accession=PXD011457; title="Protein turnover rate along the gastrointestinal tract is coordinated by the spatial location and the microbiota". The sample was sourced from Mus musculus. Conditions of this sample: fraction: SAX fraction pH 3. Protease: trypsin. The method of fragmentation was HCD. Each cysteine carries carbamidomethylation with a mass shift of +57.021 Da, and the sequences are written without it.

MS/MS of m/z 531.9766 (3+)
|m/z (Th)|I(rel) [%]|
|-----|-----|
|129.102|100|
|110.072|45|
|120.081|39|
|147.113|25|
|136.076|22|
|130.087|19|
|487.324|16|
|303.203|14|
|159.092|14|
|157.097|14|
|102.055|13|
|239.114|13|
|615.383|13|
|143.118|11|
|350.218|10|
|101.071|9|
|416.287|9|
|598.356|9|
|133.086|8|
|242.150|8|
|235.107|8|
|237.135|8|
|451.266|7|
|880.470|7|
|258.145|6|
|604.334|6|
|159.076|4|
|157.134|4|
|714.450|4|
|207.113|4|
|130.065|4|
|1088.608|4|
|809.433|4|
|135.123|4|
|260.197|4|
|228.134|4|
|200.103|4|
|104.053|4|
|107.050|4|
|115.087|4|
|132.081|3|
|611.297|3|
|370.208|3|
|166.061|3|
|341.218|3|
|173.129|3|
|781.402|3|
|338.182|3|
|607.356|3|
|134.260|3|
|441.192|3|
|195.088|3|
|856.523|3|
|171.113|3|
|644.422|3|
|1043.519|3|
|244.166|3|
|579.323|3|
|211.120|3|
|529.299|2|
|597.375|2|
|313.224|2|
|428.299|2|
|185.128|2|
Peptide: GVIVHTMAAVQALGVK, 0.99
Elemental formula: C71H124N20O19S
Bonds covered: 11 of 15
Source protein: Fatty acid CoA ligase Acsl3 (Acsl3, Q9CZW4)
Taxon: Mus musculus
Stretches of unproven order: G1-V2, I3-H5, G14-V15
Fragment assignments:
101.07	immonium Q
104.05	immonium M
110.07	immonium H
129.10	a2
130.09	y1-NH3
143.12	AV-CO internal
147.11	y1
157.10	b2
157.13	AL-CO internal
171.11	AV internal
185.13	AL internal
200.10	QA internal
211.12	HT-CO internal
228.13	VQ internal
237.14	VH internal
239.11	HT internal
242.15	AAV internal
244.17	y5 2+
303.20	y3
338.18	VHT internal
341.22	ALGV internal
350.22	IVH internal
370.21	AAVQ internal
416.29	y4
441.19	HTMA internal
451.27	IVHT internal
487.32	y5
598.36	y6-NH3
604.33	y12-H2O 2+
607.36	b6
615.38	y6
714.45	y7
809.43	b8
856.52	y9
880.47	b9
1088.61	y11